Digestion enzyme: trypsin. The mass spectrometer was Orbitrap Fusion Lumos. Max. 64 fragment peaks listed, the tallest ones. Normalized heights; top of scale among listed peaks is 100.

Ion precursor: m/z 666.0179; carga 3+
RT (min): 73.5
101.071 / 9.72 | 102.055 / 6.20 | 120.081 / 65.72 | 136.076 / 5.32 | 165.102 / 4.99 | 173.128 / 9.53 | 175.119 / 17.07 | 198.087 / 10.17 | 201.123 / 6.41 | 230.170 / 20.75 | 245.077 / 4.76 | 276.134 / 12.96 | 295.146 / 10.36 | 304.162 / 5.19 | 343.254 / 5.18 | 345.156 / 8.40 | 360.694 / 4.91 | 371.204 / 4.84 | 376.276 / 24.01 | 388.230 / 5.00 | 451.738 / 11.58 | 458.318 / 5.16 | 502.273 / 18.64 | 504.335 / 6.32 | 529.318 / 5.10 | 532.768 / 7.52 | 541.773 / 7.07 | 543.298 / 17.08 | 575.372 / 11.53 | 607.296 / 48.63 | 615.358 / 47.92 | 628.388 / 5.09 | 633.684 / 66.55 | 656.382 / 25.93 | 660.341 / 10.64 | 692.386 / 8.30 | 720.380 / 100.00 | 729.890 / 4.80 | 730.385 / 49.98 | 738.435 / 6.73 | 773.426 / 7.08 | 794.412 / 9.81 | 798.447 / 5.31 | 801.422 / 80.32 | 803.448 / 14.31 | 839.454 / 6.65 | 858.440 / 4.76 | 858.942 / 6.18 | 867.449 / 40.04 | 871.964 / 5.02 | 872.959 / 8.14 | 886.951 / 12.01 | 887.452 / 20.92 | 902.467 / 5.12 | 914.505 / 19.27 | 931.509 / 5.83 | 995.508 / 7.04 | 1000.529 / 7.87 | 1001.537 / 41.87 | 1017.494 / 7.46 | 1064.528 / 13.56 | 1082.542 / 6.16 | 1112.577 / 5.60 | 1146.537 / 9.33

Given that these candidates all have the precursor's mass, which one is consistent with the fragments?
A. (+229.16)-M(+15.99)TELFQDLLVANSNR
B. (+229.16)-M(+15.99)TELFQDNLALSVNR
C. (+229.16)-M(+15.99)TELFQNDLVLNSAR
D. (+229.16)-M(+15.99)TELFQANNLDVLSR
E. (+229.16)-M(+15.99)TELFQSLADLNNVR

It is E, (+229.16)-M(+15.99)TELFQSLADLNNVR. b and y ions matched in the spectrum: 8 for A, 7 for B, 6 for C, 6 for D and 13 for E.

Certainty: 0.99
Labelled peaks: 101.07 [Imm-Q] | 102.06 [Imm-E] | 120.08 [Imm-F] | 173.13 [int SL-CO] | 175.12 [y1] | 201.12 [int SL] | 230.17 [intact tag] | 276.13 [int FQ] | 371.20 [y3-NH3] | 388.23 [y3] | 502.27 [y4] | 543.30 [b3-CH4SO] | 607.30 [b3] | 615.36 [y5] | 656.38 [b4-CH4SO] | 660.34 [parent-NH3³⁺] | 692.39 [a4] | 720.38 [b4] | 730.39 [y6] | 801.42 [y7] | 803.45 [b5-CH4SO] | 839.45 [a5] | 867.45 [b5] | 914.51 [y8] | 931.51 [b6-CH4SO] | 995.51 [b6] | 1001.54 [y9] | 1064.53 [b7-H2O] | 1082.54 [b7] | 1112.58 [y10-NH3]